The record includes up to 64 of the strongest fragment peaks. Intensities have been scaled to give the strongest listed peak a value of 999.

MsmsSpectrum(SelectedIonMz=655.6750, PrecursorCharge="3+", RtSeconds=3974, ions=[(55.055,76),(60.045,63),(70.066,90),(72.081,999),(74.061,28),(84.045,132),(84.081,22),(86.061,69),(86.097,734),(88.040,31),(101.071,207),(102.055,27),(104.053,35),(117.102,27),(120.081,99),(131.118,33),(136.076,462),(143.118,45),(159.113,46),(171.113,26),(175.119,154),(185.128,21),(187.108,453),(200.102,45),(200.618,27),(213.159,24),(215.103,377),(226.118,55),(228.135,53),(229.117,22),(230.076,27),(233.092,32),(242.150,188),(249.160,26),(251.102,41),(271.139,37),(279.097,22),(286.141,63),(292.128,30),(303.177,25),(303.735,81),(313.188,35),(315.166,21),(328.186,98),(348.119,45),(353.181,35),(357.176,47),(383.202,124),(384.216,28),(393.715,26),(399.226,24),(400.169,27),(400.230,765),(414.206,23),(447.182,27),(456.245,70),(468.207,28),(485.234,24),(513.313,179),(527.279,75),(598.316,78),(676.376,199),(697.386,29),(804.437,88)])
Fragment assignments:
m/z 175.119: y1 +R
m/z 303.177: y2 +Q
m/z 400.230: y3 +P
m/z 200.618: y3²⁺
m/z 513.313: y4 +I
m/z 676.376: y5 +Y
m/z 804.437: y6 +Q
m/z 215.103: b2 +DV
m/z 328.186: b3 +L
m/z 456.245: b4 +Q
m/z 527.279: b5 +A
m/z 598.316: b6 +A
m/z 697.386: b7 +V
m/z 383.202: y3-NH3
m/z 88.040: a1
m/z 187.108: a2
m/z 143.118: internal AV-CO
m/z 171.113: internal AV
m/z 200.102: internal QA
m/z 213.159: internal VL
m/z 226.118: internal PQ
m/z 228.135: internal VQ
m/z 233.092: internal YS-H2O
m/z 242.150: internal LQ
m/z 251.102: internal YS
m/z 271.139: internal QAA
m/z 279.097: internal DY
m/z 286.141: internal AVD
m/z 292.128: internal QY
m/z 313.188: internal LQA
m/z 315.166: internal SVQ
m/z 357.176: internal AAVD
m/z 60.045: S immonium
m/z 70.066: P immonium
m/z 72.081: V immonium
m/z 84.045: Q-NH3 immonium
m/z 86.097: L/I immonium
m/z 101.071: Q immonium
m/z 136.076: Y immonium
Peptide: DVLQAAVDYSVQYIPQR
Confidence in the match: almost certain
PTMs: none
Formula: C88H137N23O28
Bond coverage: 12 of 16
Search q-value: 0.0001
Protein: ATP-binding subunit ClpA (ClpA) (FTRO_0080070, A0A3F3H4L1)
Protein positions: 296-312
Observed mass: 1964.003 Da
Order not shown by the fragments: D1-V2, D8-V11

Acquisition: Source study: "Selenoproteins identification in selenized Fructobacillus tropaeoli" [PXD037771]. organism=Fructobacillus tropaeoli. Proteins were subjected to digestion with trypsin. Note that the data were acquired on Q Exactive HF with HCD fragmentation.